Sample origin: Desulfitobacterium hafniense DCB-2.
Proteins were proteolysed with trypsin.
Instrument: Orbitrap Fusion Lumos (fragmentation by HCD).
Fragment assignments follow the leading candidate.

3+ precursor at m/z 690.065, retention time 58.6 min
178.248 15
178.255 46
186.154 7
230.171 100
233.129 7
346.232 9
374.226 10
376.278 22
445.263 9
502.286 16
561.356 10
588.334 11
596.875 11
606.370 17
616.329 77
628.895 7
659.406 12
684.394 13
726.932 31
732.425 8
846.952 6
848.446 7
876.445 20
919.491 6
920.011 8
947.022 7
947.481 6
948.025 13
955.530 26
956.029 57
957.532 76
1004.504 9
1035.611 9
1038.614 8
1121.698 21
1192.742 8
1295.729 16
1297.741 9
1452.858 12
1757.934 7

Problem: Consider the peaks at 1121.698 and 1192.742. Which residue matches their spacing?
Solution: The separation is 71.044, consistent with alanine (A) at residue mass 71.037.

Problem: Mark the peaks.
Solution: 230.171 whole tag, 346.232 a2, 374.226 b2, 376.278 y1, 445.263 b3, 502.286 b4, 561.356 y6^2, 588.334 a5, 596.875 y7^2, 606.370 y3, 616.329 b5, 684.394 precursor-NH3^3, 726.932 y9^2, 846.952 b13^2, 848.446 a7, 876.445 b7, 919.491 a8, 947.481 b8, 1004.504 b9, 1121.698 y6, 1192.742 y7, 1452.858 y9

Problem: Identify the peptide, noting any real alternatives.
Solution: {"[TMT6plex]-GSAGNPYAGTK[TMT6plex]TEK[TMT6plex]": "very strong, 99%"}